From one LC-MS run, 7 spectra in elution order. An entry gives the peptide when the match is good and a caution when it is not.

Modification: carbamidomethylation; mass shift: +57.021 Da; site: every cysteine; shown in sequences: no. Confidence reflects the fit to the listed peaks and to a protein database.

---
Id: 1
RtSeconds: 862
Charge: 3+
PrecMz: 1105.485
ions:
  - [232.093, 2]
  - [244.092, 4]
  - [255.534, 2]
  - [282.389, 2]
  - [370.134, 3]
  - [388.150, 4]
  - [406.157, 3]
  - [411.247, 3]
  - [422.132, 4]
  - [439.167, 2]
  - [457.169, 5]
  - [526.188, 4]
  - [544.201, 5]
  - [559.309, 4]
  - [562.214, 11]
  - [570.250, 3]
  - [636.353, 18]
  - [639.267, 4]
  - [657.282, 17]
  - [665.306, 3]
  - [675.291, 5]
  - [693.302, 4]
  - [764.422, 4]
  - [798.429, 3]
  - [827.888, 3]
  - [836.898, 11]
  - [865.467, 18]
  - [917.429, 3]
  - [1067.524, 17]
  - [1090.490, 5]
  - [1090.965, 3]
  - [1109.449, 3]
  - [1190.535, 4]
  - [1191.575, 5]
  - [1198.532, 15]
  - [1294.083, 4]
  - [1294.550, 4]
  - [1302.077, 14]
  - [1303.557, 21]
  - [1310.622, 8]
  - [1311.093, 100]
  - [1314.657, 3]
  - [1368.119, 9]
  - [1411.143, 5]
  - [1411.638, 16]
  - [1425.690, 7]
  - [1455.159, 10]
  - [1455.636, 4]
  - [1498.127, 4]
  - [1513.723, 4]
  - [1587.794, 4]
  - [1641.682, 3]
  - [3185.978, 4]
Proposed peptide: SGSSSSSIPESQ[+0.9840]SNHSNQSDSGVSDTQPAGHVR
Posterior probability: 0.55
Alternative assignments: SGSSSSSIPESQSNHSN[+0.9840]QSDSGVSDTQPAGHVR 0.15; SGSSSSSIPESQSN[+0.9840]HSNQSDSGVSDTQPAGHVR 0.10; SGSSSSSIPESQSNHSNQ[+0.9840]SDSGVSDTQPAGHVR 0.10
Protein match: Ras-associated and pleckstrin homology domains-containing protein 1 (RAPH1, Q70E73) | Residues: 536-568
Annotated peaks (best match):
y6: 636.35
y8: 865.47
y10: 1067.52
y27++: 1411.64
y23++: 1198.53
b7-H2O: 562.21
y28++: 1455.16
y26++: 1368.12
y14: 1425.69
b8-H2O: 675.29
y21++: 1090.49
b5-H2O: 388.15
y7: 764.42
b8: 693.30
b5: 406.16
y3: 411.25
b3: 232.09

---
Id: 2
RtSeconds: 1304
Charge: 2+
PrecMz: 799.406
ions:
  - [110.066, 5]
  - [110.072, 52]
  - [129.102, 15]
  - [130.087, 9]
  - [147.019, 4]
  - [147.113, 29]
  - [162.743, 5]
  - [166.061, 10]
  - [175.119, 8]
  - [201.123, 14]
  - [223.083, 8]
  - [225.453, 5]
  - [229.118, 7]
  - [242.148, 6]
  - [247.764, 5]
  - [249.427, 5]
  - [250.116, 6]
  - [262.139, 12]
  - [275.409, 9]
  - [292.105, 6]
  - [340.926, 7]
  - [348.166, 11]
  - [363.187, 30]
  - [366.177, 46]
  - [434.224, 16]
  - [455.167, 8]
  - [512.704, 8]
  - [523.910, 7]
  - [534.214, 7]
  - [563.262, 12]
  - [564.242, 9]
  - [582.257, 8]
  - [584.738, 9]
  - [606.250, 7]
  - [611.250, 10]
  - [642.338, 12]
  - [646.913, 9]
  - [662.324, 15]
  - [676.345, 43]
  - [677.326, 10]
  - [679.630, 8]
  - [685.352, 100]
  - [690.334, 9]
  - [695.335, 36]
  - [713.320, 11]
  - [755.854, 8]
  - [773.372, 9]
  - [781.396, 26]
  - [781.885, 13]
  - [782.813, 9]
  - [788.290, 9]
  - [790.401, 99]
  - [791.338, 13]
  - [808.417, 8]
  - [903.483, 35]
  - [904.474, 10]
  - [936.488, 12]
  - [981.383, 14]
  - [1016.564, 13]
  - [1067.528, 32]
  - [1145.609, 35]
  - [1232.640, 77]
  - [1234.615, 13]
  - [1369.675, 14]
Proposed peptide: EVHSEIIQVEATDK
Posterior probability: 0.99
Alternative assignments: n/a
Explained intensity: 70% | Protein match: Protocadherin Fat 1 (FAT1, Q14517) | Residues: 836-849
Annotated peaks:
y12++: 685.35
y7: 790.40
y11: 1232.64
Imm-H: 110.07
b3: 366.18
y12-H2O++: 676.35
b6: 695.34
y10: 1145.61
y8: 903.48
y3: 363.19
y1: 147.11
y4: 434.22
y1-H2O: 129.10
y6: 662.32
a2: 201.12
y12: 1369.68
y9: 1016.56
y2: 262.14
b8: 936.49
y5: 563.26
b3-H2O: 348.17
b6-H2O: 677.33
y7-NH3: 773.37
y1-NH3: 130.09
b5-H2O: 564.24
b5: 582.26
b7: 808.42
b2: 229.12
int. IQ: 242.15

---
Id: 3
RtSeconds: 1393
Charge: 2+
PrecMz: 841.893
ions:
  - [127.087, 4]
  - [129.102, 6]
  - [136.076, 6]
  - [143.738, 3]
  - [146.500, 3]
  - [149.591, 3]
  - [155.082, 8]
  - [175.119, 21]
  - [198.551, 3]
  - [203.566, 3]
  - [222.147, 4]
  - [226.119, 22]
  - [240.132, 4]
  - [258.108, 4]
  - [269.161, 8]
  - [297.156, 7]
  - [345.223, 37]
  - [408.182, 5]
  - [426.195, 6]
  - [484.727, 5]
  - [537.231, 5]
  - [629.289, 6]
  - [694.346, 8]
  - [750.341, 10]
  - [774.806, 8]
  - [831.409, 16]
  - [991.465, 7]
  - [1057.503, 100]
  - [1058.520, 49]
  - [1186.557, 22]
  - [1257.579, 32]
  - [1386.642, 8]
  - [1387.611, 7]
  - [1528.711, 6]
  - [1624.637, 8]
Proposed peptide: GPAAEAEPEHSFDGLR
Posterior probability: 0.99
Alternative assignments: n/a
Explained intensity: 70% | Protein match: Plectin (PLEC, Q15149) | Residues: 2772-2787
Annotated peaks:
y9: 1057.50
y3: 345.22
y11: 1257.58
y10: 1186.56
b3: 226.12
y1: 175.12
y7: 831.41
b2: 155.08
a4: 269.16
y12: 1386.64
y6: 694.35
b4: 297.16
y11++: 629.29
y14: 1528.71
b5: 426.20
b5-H2O: 408.18
int. PAA: 240.13
a2: 127.09

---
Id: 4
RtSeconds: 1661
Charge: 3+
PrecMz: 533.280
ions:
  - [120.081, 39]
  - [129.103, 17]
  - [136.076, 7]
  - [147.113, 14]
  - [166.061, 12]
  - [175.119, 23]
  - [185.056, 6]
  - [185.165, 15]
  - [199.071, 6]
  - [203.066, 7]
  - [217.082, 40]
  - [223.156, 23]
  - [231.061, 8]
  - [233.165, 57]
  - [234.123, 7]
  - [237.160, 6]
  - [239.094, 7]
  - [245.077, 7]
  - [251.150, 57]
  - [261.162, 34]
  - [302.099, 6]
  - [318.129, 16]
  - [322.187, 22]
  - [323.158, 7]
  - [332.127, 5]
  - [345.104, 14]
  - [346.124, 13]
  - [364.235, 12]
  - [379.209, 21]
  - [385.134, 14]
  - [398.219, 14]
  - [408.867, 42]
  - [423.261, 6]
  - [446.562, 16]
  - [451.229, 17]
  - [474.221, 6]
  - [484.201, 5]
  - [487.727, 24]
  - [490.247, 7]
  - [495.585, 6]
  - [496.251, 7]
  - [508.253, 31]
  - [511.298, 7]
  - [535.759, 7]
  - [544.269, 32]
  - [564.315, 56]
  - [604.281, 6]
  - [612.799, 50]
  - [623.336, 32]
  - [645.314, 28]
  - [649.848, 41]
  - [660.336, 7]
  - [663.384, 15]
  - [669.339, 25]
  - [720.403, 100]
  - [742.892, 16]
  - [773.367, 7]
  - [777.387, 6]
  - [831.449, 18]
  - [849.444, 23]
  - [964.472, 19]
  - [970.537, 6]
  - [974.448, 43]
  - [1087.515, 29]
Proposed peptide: IFLHLSNQHEFGR
Posterior probability: 0.99
Alternative assignments: n/a
Explained intensity: 45% | Protein match: Multifunctional procollagen lysine hydroxylase and glycosyltransferase LH3 (PLOD3, O60568) | Residues: 502-514
Annotated peaks:
a2: 233.17
y10++: 612.80
y8: 974.45
y10+++: 408.87
Imm-F: 120.08
b2: 261.16
y9++: 544.27
y4: 508.25
y9: 1087.52
y5: 645.31
y11++: 669.34
y8++: 487.73
y1: 175.12
y3: 379.21
y11+++: 446.56
int. FLH: 398.22
int. LHL: 364.24
y6: 773.37
y4-H2O: 490.25
b4: 511.30
y9-NH3++: 535.76
y5++: 323.16
y11-H2O++: 660.34
y12+++: 495.59
y10-NH3++: 604.28

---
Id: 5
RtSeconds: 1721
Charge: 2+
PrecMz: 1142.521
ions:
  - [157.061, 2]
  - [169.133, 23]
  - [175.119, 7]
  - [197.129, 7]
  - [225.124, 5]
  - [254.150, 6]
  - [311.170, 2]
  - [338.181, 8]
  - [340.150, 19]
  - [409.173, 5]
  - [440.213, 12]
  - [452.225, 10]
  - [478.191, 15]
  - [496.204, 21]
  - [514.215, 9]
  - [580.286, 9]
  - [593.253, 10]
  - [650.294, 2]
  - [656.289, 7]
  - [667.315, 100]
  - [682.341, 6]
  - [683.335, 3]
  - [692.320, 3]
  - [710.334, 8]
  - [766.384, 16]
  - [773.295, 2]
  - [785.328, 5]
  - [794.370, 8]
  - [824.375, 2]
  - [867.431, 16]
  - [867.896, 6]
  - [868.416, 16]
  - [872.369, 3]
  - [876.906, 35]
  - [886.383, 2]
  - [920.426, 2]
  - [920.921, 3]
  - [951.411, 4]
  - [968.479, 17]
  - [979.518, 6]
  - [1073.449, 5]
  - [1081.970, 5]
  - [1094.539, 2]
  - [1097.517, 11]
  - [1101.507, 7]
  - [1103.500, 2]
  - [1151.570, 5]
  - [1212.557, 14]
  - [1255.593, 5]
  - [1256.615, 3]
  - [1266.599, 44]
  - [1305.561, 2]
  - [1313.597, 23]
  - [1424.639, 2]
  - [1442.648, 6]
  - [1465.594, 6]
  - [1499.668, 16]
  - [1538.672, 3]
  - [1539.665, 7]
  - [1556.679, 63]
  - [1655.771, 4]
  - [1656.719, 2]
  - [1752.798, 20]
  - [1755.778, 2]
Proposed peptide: QIDSSPVGGETDETTVSQNYR with an M+1 precursor
Posterior probability: 0.80
Alternative assignments: Q[+0.9840]IDSSPVGGETDETTVSQNYR 0.10
Protein match: Protein transport protein Sec16A (SEC16A, O15027) | Residues: 565-585
Annotated peaks (best match):
y5: 667.32
y14: 1556.68
y16++: 876.91
y11: 1313.60
int. PV-CO: 169.13
y16: 1752.80
b3-NH3: 340.15
y8: 968.48
y6: 766.38
y13: 1499.67
y7: 867.43
y10: 1212.56
int. PVGGE: 440.21
y9: 1097.52
y3: 452.23
y4: 580.29
b5-NH3: 514.22
b7-NH3: 710.33
y2: 338.18
y1: 175.12
int. PV: 197.13
y14-NH3: 1539.67
y16-H2O++: 867.90
y12: 1442.65
int. PVG: 254.15
b2-NH3: 225.12
y15: 1655.77
y17++ 13C: 920.92
y14-H2O: 1538.67
int. PVGG: 311.17
b9-NH3: 824.38
y12-H2O: 1424.64
y5-NH3: 650.29
y17++: 920.43

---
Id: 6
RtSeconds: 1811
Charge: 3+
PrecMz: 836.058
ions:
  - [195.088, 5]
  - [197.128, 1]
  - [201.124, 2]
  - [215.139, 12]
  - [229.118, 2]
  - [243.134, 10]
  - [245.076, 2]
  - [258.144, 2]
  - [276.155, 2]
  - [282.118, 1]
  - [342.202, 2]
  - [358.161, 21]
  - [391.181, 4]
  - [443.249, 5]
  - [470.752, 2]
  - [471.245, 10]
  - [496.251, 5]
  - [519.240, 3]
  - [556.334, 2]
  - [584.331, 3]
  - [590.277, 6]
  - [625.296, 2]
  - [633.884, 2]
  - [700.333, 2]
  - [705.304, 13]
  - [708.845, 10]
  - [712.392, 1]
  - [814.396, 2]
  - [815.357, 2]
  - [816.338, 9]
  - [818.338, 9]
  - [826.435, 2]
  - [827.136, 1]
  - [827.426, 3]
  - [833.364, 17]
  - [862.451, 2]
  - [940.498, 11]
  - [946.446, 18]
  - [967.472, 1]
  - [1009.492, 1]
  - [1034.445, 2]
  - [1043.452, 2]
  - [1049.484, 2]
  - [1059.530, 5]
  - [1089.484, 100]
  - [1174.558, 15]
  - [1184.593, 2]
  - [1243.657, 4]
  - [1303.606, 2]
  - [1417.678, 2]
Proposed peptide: [+43.0058]-CDRSATVTRLEDLLQDAQDEK
Posterior probability: 0.90
Alternative assignments: n/a
Explained intensity: 38% | Protein match: Plectin (PLEC, Q15149) | Residues: 888-908
Annotated peaks:
int. LED: 358.16
y8: 946.45
b7: 833.36
y10: 1174.56
y6: 705.30
int. LEDL: 471.25
y12++: 708.85
y5: 590.28
y9: 1059.53
y3: 391.18
y4: 519.24
y2: 276.16
int. DLL: 342.20
y11: 1303.61
y2-H2O: 258.14
y12-NH3++: 700.33

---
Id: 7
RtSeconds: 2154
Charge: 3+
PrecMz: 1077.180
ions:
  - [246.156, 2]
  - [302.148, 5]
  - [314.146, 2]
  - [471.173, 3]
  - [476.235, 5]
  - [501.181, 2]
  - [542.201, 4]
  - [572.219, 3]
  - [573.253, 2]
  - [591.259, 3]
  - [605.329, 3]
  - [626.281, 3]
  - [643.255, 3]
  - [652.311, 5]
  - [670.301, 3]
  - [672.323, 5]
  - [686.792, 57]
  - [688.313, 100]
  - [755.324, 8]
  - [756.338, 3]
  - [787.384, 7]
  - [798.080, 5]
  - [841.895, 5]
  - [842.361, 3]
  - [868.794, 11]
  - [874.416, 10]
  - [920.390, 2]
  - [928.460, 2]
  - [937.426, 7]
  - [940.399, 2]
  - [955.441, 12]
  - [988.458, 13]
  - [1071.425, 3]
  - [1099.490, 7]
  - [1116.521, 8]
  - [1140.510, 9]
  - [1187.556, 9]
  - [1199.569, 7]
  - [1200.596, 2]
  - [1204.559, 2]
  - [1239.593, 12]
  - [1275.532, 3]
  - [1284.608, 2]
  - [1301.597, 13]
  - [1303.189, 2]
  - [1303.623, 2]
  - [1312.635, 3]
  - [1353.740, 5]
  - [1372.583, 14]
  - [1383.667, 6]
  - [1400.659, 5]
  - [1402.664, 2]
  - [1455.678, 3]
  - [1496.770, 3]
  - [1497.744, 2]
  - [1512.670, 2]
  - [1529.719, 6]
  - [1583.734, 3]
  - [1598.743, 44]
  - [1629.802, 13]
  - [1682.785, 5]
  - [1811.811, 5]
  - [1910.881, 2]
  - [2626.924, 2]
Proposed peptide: QKQEEESLGQVTDQVEVNAQNSVPDEEAK with an M+1 precursor
Posterior probability: 0.85
Alternative assignments: n/a
Explained intensity: 53% | Protein match: Caldesmon (CALD1, Q05682) | Residues: 52-80
Annotated peaks:
y6: 688.31
y12: 1301.60
y9: 988.46
b8-NH3: 955.44
b11-NH3: 1239.59
y8: 874.42
b10-NH3: 1140.51
y11: 1187.56
b6-NH3: 755.32
y10: 1116.52
y7: 787.38
y10-NH3: 1099.49
y14: 1529.72
b15-NH3: 1682.79
y4: 476.24
y13: 1400.66
b16-NH3: 1811.81
b15-NH3++: 841.90
b5-NH3: 626.28
int. PDEE: 471.17
b7-NH3: 842.36
y5: 591.26
y6-H2O: 670.30
b14-NH3: 1583.73
int. NAQ: 314.15
b17-NH3: 1910.88
y24-H2O++: 1284.61
y14-NH3: 1512.67
y5-H2O: 573.25

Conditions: Origin (species): Homo sapiens. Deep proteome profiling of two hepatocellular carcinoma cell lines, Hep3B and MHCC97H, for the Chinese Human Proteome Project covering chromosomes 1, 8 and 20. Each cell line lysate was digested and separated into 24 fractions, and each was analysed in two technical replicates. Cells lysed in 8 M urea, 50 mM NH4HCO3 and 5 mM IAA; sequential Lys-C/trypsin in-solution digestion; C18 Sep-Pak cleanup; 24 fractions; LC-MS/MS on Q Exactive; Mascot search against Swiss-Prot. The sample: run type: fraction series; strain: MHCC97H; material: cells; health: hepatocellular carcinoma; method: Q Exactive, data-dependent LC-MS/MS; fraction: fraction 18. The experiment used HCD for fragmentation.